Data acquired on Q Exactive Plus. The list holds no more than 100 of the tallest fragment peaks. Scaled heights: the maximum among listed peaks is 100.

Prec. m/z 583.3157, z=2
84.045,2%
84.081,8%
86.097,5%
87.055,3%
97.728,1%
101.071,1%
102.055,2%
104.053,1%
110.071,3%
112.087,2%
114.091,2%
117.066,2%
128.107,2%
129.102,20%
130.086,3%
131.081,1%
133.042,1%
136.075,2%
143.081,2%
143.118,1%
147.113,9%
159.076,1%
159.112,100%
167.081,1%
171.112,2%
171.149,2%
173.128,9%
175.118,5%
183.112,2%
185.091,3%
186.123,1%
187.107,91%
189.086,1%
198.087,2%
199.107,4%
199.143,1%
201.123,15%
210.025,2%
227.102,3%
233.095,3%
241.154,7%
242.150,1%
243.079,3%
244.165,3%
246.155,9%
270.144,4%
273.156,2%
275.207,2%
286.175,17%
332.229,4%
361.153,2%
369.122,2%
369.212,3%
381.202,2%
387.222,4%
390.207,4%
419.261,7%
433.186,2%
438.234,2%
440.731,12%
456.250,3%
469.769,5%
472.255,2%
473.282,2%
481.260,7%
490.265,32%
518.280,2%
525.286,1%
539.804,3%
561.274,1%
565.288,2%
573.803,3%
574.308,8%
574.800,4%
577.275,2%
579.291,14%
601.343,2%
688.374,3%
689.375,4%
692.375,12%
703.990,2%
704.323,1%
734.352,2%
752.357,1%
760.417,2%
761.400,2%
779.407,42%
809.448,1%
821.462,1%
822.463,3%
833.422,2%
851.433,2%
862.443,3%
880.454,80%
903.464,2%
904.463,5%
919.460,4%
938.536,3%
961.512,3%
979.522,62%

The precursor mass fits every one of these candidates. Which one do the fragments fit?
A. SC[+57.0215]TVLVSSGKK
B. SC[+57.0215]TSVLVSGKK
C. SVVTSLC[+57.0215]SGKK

Option C.

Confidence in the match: 99%
Assigned peaks: immonium K-NH3 at 84.081, immonium L/I at 86.097, y1-H2O at 129.102, y1-NH3 at 130.086, immonium C(cam) at 133.042, y1 at 147.113, a2 at 159.112, internal VV-CO at 171.149, internal VT-CO at 173.128, internal VT-H2O at 183.112, internal GK at 186.123, b2 at 187.107, internal TS at 189.086, internal VV at 199.143, internal VT at 201.123, internal SGK at 273.156, y2 at 275.207, b3 at 286.175, y3 at 332.229, internal SLC[+57.0215] at 361.153, b4-H2O at 369.212, y7-H2O^2 at 381.202, b4 at 387.222, y7^2 at 390.207, y4 at 419.261, internal C[+57.0215]SGK at 433.186, y8^2 at 440.731, b5-H2O at 456.250, y9-H2O^2 at 481.260, y9^2 at 490.265, y10^2 at 539.804, prec-H2O^2 at 574.308, prec-NH3^2 at 574.800, y5 at 579.291, y6 at 692.375, y7-H2O at 761.400, y7 at 779.407, y8-H2O at 862.443, y8 at 880.454, y9-H2O at 961.512, y9 at 979.522